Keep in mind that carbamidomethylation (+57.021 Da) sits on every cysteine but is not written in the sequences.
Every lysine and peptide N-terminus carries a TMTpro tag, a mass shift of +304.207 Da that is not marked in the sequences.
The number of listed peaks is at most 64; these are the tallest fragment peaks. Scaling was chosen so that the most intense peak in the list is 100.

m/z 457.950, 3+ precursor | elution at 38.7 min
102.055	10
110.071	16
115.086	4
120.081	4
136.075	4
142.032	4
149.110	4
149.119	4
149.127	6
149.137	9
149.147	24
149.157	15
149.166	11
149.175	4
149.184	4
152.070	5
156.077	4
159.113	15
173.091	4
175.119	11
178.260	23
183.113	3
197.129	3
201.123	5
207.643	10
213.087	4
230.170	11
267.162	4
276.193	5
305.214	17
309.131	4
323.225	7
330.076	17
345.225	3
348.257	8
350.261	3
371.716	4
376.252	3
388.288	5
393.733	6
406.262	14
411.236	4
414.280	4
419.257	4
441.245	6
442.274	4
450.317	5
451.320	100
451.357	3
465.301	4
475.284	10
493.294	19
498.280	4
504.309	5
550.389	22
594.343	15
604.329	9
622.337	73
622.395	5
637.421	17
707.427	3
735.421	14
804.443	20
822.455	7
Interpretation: TSELSVK 99%
Molecular formula: C48[13C]14H108N10[15N]4O19
Monoisotopic mass: 1370.8266 Da
Backbone bonds with an ion: 6 of 6
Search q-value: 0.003
Source protein: Vitamin D-binding protein (Gc, P21614)
Measured neutral mass: 1370.828 Da
Assignments:
102.055	10 imm E
110.071	16 ?
115.086	4 ?
120.081	4 ?
136.075	4 ?
142.032	4 ?
149.110	4 ?
149.119	4 ?
149.127	6 ?
149.137	9 ?
149.147	24 ?
149.157	15 ?
149.166	11 ?
149.175	4 ?
149.184	4 ?
152.070	5 ?
156.077	4 ?
159.113	15 ?
173.091	4 ?
175.119	11 ?
178.260	23 ?
183.113	3 internal-LS-H2O
197.129	3 ?
201.123	5 internal-LS
207.643	10 ?
213.087	4 ?
230.170	11 ?
267.162	4 ?
276.193	5 ?
305.214	17 tag ion
309.131	4 ?
323.225	7 ?
330.076	17 ?
345.225	3 ?
348.257	8 ?
350.261	3 ?
371.716	4 ?
376.252	3 ?
388.288	5 ?
393.733	6 ?
406.262	14 b1
411.236	4 ?
414.280	4 ?
419.257	4 ?
441.245	6 ?
442.274	4 ?
450.317	5 ?
451.320	100 y1
451.357	3 ?
465.301	4 a2
475.284	10 b2-H2O
493.294	19 b2
498.280	4 ?
504.309	5 ?
550.389	22 y2
594.343	15 a3
604.329	9 b3-H2O
622.337	73 b3
622.395	5 ?
637.421	17 y3
707.427	3 a4
735.421	14 b4
804.443	20 b5-H2O
822.455	7 b5

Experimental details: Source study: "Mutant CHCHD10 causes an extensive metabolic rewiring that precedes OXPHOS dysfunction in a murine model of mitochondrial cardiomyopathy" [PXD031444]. Sample from Mus musculus. Experimental condition: material: heart. Enzymatic digestion was performed using trypsin. Instrument = Orbitrap Fusion Lumos; fragmentation = HCD.